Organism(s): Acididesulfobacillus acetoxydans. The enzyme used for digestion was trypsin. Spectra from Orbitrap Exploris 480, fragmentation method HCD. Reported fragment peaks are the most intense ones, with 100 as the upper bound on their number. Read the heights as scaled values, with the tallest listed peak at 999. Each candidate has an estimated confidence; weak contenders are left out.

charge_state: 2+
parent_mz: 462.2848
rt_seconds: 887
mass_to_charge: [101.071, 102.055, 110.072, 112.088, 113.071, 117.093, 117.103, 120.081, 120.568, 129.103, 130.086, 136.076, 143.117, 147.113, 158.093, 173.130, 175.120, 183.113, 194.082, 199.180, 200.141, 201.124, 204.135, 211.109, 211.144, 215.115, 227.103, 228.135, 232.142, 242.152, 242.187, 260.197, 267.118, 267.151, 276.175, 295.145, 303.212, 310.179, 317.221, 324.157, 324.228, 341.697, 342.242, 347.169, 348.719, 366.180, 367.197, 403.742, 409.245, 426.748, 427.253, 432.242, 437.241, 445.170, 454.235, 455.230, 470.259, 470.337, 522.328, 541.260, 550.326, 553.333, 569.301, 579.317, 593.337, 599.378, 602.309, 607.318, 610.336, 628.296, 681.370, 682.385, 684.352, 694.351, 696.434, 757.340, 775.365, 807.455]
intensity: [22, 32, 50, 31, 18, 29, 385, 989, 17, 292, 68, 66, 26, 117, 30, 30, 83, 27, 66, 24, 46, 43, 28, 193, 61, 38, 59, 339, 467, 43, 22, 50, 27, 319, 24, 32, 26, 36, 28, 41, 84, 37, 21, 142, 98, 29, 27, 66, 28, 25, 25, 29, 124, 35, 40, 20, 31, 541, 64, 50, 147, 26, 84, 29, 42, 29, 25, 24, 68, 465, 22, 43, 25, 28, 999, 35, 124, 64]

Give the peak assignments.
| m/z | ion |
|---|---|
| 101.07 | immonium Q |
| 102.06 | immonium E |
| 129.10 | y1-H2O |
| 130.09 | y1-NH3 |
| 147.11 | y1 |
| 200.14 | a2 |
| 211.11 | b2-NH3 |
| 228.14 | b2 |
| 242.19 | y2-H2O |
| 260.20 | y2 |
| 324.16 | internal-PEP |
| 324.23 | internal-PLL |
| 348.72 | y6²⁺ |
| 403.74 | y7-H2O²⁺ |
| 437.24 | internal-PEPL |
| 454.24 | b4 |
| 470.34 | y4 |
| 550.33 | internal-PEPLL |
| 599.38 | y5 |
| 696.43 | y6 |
| 807.46 | y7-NH3 |

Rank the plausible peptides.
VQPEPLLK
Est. probability: 98%
Likely co-fragmented peptide: FFSSSGYK [z=2] - b2 295.15, y2 310.18, y3 367.20, y5 541.26, y6 628.30, y7 775.37